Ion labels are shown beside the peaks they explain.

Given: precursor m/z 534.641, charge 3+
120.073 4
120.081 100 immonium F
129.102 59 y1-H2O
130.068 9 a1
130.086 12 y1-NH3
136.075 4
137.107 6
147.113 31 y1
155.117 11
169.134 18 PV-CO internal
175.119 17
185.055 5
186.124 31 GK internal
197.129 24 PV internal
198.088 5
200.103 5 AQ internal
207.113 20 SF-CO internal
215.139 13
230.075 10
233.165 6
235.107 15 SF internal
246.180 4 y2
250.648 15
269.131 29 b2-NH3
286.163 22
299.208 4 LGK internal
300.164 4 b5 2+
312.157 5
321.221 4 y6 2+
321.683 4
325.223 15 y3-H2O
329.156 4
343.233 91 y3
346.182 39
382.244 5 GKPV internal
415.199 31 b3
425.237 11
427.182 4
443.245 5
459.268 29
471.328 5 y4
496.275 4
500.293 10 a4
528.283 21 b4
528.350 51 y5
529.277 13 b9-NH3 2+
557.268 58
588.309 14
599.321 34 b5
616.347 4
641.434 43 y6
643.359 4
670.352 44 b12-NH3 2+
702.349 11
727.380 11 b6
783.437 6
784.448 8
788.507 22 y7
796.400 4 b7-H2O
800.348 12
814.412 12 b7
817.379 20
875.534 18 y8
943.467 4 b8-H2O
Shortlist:
1. (+26.02)-MKEIAQSFLGKPVK [0.85]
2. anything else [0.15]
Explained intensity: 69%
Protein's organism: Plasmodium falciparum
Neutral mass: 1600.901 Da

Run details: Derived from Plasmodium falciparum 3D7. The sample: material: infected red blood cells, mid-trophozoite stage; genotype: PTP7-GFP endogenous tag; treatment: GFP-Trap pull-down of PTP7-GFP; time: mid-trophozoite stage; medium: RPMI 1640 with human serum and AlbuMAX II, human red blood cells; extract: co-immunoprecipitation eluate (GFP-Trap). Digestion was done with trypsin. Acquisition was done on Q Exactive HF.